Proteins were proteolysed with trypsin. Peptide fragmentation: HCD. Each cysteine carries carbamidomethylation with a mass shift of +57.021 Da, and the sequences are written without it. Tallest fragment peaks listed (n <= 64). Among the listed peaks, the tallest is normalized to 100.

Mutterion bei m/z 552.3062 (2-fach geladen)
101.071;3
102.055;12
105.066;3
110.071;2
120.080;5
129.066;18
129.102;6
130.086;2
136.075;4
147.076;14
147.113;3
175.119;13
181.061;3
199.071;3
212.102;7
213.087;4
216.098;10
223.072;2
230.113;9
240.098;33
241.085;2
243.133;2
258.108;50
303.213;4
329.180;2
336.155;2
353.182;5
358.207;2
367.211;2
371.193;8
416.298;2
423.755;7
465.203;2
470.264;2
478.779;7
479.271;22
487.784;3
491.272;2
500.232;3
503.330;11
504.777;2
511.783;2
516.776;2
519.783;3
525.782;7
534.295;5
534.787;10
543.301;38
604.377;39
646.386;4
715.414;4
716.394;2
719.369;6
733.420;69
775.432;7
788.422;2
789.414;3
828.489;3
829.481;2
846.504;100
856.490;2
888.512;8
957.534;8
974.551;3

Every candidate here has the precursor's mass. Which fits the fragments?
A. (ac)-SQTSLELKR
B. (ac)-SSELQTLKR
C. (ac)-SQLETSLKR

Answer: C ((ac)-SQLETSLKR).

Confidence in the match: 0.99
Annotated peaks: y7 846.504 | y6 733.420 | b2 258.108 | y5 604.377 | parent-H2O²⁺ 543.301 | b2-H2O 240.098 | y8-NH3²⁺ 479.271 | y1 175.119 | a1 102.055 | y4 503.330 | a2 230.113 | b3 371.193 | y8-NH3 957.534 | y7²⁺ 423.755 | y8-H2O²⁺ 478.779 | b3-H2O 353.182 | y2 303.213 | y6-H2O 715.414 | y8²⁺ 487.784 | y7-H2O 828.489 | Imm-Q 101.071 | b4 500.232 | int(LE) 243.133 | y7-NH3 829.481 | y3 416.298 | y6²⁺ 367.211 | y6-H2O²⁺ 358.207 | y6-NH3 716.394